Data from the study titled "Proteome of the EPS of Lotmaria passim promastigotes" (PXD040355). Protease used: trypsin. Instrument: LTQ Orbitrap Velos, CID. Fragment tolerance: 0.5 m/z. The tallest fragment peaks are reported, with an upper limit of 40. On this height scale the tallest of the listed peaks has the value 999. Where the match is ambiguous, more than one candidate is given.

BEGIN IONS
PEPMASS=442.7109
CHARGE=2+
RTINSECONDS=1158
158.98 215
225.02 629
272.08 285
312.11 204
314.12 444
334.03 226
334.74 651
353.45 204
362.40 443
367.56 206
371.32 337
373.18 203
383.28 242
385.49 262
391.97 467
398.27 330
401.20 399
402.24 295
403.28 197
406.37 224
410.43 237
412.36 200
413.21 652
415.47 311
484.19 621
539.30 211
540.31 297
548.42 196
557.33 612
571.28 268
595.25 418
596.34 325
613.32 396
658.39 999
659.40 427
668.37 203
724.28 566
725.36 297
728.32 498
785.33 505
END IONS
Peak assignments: 314.12 (y3 +ASH), 413.21 (y4 +V), 484.19 (y5 +A), 613.32 (y6 +E), 728.32 (y7 +D), 785.33 (y8 +G), 272.08 (b3 +VGD), 401.20 (b4 +E), 571.28 (b6 +AV), 373.18 (a4)
Call: VGDEAVASH (confidence 0.99)
Mods: none; Formula: C36H57N11O15; Monoisotopic mass: 883.4036 Da; Error: +4.2 ppm; Neutral mass: 883.407 Da